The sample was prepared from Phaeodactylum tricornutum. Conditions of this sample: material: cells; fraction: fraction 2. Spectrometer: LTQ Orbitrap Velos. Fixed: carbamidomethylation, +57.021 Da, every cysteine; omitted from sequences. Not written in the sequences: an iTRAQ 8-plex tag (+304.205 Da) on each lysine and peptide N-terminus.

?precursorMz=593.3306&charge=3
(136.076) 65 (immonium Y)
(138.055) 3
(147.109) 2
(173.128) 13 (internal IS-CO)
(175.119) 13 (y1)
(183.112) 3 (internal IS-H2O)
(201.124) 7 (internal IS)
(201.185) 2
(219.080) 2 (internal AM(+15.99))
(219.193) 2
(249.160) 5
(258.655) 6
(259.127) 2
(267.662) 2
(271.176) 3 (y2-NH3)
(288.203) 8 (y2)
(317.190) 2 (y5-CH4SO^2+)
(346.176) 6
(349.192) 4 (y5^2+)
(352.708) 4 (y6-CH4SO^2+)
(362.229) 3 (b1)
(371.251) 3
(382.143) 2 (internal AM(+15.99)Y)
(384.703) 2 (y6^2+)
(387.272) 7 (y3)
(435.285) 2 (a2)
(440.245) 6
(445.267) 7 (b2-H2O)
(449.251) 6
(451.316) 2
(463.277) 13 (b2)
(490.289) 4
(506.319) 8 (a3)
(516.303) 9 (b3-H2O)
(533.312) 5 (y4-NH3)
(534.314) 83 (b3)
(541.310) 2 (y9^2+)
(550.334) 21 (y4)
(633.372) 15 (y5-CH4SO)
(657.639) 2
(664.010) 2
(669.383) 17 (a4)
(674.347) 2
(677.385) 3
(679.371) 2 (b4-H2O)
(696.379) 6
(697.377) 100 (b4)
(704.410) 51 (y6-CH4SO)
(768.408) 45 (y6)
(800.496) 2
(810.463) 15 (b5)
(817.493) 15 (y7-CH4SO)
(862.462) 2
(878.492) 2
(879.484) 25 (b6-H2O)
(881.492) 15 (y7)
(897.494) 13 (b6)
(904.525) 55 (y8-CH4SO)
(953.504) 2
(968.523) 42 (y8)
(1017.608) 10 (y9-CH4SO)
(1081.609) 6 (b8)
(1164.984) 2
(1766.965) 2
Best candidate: GTAYISIAM(+15.99)YVIR [99%]
Mods: oxidation on M9
Calculated mass: 1776.9751 Da
Bonds covered: 12 of 12